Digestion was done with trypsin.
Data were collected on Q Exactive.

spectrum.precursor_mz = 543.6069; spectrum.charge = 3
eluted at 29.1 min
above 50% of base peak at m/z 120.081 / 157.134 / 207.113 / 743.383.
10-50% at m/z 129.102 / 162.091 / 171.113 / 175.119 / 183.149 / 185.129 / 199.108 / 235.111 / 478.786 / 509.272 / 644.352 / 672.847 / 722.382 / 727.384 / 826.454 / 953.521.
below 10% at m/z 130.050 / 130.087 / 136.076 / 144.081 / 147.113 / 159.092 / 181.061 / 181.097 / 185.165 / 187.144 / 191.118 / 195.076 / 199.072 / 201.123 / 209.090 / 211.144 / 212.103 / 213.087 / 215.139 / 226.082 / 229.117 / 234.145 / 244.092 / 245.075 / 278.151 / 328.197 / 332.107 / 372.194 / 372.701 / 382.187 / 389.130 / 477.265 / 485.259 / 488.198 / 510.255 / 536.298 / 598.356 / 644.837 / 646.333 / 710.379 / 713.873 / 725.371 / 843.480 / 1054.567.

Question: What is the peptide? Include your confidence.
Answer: {"SFENPTPIPHFQSK": 0.99}

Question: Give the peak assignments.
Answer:
a2	207.113
F immonium	120.081
y6	743.383
y1-H2O	129.102
b2	235.111
y8	953.521
y4	509.272
y6++	372.194
y5	646.333
y1	147.113
y6-H2O	725.371
y1-NH3	130.087
int PHF	382.187
y2	234.145
y9	1054.567
y8++	477.265

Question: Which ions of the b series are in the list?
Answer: b2.

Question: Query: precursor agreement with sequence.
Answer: Referenced to the computed m/z of 543.6071, the error is -0.4 ppm.

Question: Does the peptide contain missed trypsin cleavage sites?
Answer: Count: 0.